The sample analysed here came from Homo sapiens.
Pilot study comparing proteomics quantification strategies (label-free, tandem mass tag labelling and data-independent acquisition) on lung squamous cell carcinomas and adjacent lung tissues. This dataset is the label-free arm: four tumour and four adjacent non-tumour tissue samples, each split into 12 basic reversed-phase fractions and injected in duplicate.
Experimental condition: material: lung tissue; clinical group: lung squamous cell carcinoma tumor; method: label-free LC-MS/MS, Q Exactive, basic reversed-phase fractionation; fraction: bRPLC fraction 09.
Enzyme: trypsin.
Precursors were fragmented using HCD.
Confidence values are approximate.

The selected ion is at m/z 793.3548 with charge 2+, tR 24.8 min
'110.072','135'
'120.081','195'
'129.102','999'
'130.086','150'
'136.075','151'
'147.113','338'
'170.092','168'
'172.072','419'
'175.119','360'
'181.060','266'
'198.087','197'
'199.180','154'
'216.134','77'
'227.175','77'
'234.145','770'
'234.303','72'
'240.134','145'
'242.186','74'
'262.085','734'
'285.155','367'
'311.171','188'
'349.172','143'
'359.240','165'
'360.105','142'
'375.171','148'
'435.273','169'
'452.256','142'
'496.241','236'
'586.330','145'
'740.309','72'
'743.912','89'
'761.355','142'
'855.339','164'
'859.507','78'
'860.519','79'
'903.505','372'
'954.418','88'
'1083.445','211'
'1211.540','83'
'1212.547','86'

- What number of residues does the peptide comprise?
  Residue count: 13.

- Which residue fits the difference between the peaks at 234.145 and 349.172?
  The two peaks differ by 115.027; this matches aspartate (D), residue mass 115.027.

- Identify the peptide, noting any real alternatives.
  {"NM[Oxidation]IKEVDEDFDSK": 0.99}

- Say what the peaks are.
  immonium F: 120.081
y1-H2O: 129.102
y1-NH3: 130.086
y1: 147.113
b2-CH4SO: 198.087
y2-H2O: 216.134
y2: 234.145
b2: 262.085
b3-CH4SO: 311.171
y3: 349.172
int(DED): 360.105
b3: 375.171
y4: 496.241
y6: 740.309
p-CH4SO^2+: 761.355
y7: 855.339
y9: 1083.445
y10: 1211.540
y10 isotope: 1212.547

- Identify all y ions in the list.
  y1, y2, y3, y4, y6, y7, y9 and y10.